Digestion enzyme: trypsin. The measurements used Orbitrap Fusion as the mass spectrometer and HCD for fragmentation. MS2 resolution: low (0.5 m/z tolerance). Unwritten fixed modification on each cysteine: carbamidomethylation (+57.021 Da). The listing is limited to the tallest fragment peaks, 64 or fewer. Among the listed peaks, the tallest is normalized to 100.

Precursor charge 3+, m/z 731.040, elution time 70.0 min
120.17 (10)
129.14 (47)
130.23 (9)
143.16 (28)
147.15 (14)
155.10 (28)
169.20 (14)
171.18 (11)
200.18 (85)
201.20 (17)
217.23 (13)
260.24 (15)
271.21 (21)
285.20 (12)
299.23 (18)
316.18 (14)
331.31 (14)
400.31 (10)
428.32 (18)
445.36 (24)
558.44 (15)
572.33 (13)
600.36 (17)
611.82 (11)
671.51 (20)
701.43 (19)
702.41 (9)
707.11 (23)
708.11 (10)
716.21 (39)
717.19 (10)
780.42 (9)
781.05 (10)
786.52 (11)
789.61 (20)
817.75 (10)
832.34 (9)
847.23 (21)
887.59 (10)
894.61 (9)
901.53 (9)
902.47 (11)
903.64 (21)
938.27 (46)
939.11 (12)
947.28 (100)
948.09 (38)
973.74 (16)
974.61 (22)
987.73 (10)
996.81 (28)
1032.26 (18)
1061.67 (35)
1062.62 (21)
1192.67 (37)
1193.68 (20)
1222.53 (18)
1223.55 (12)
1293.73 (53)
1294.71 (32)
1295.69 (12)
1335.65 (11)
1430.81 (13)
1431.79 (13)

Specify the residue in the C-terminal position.
Lysine [K].

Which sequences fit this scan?
GAAVSLDFHTMSSTDLLNALK
P(correct): 99%

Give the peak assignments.
120.17 [imm F]; 129.14 [b_2]; 147.15 [y_1]; 200.18 [b_3]; 260.24 [y_2]; 271.21 [a_4]; 299.23 [b_4]; 331.31 [y_3]; 428.32 [y_4-NH3]; 445.36 [y_4]; 558.44 [y_5]; 600.36 [b_12-H2O(2+)]; 671.51 [y_6]; 707.11 [y_13-H2O(2+)]; 716.21 [y_13(2+)]; 780.42 [y_14-H2O(2+)]; 786.52 [y_7]; 789.61 [y_14(2+)]; 817.75 [b_16(2+)]; 847.23 [y_15(2+)]; 887.59 [y_8]; 894.61 [y_16-H2O(2+)]; 903.64 [y_16(2+)]; 938.27 [y_17-H2O(2+)]; 947.28 [y_17(2+)]; 974.61 [y_9]; 987.73 [y_18-H2O(2+)]; 996.81 [y_18(2+)]; 1032.26 [y_19(2+)]; 1061.67 [y_10]; 1062.62 [y_10 13C]; 1192.67 [y_11]; 1193.68 [y_11 13C]; 1293.73 [y_12]; 1294.71 [y_12 13C]; 1430.81 [y_13]; 1431.79 [y_13 13C]